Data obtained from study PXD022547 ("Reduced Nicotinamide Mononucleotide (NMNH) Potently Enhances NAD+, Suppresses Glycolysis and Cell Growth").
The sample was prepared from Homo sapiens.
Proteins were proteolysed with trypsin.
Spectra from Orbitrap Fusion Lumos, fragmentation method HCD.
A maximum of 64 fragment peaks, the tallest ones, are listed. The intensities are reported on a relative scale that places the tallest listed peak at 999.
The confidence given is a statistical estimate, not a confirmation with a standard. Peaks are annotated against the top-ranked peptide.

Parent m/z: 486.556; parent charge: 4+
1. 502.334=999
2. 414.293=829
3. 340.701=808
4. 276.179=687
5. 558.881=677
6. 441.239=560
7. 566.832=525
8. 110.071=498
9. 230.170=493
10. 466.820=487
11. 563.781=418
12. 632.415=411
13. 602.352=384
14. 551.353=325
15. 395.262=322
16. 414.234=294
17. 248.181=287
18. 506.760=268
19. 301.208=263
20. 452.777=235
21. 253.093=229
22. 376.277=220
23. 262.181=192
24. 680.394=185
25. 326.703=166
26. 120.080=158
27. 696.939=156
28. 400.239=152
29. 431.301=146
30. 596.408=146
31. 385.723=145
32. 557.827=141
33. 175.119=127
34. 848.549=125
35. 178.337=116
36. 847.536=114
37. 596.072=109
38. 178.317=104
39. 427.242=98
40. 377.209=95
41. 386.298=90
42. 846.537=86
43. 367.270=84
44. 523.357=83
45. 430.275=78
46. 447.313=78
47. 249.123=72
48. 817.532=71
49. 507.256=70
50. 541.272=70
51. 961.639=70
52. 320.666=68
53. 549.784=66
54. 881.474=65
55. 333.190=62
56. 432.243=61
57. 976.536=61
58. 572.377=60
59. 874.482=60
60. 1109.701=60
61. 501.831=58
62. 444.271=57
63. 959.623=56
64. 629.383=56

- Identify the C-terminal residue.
  Lysine, written K.

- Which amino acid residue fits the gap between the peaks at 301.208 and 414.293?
  Observed difference: 113.085. Matching residue: leucine or isoleucine (L/I). Residue mass: 113.084.

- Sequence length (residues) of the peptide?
  Length: 11 residues.

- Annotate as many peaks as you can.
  {"y(1) +K[+229.1629]": 376.277, "y(2)++ +K[+229.1629]": 367.270, "y(3)++ +Q": 431.301, "y(4)++ +A": 466.820, "y(5)++ +A": 502.334, "y(6)++ +L": 558.881, "y(7)++ +F": 632.415, "y(8)++ +E": 696.939, "b(1) +[+229.1629]-A": 301.208, "b(2) +I": 414.293, "b(3) +H": 551.353, "b(3)++": 276.179, "b(4) +E": 680.394, "b(4)++": 340.701, "b(5)++ +F": 414.234, "a(2)": 386.298, "a(3)": 523.357, "imm. H": 110.071, "imm. F": 120.080, "whole tag": 230.170}

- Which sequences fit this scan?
  [+229.1629]-AIHEFLAAQK[+229.1629]K[+229.1629]
Confidence: high, 99%

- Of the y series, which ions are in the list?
  y1, y2, y3, y4, y5, y6, y7 and y8.

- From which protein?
  Biorientation of chromosomes in cell division protein 1 (BOD1, Q96IK1), residues 152 to 162.

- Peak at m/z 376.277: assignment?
  The peak at m/z 376.277 is the ion y(1), which here means the last residue (K), charge 1+.

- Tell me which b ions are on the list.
  b1, b2, b3, b4 and b5.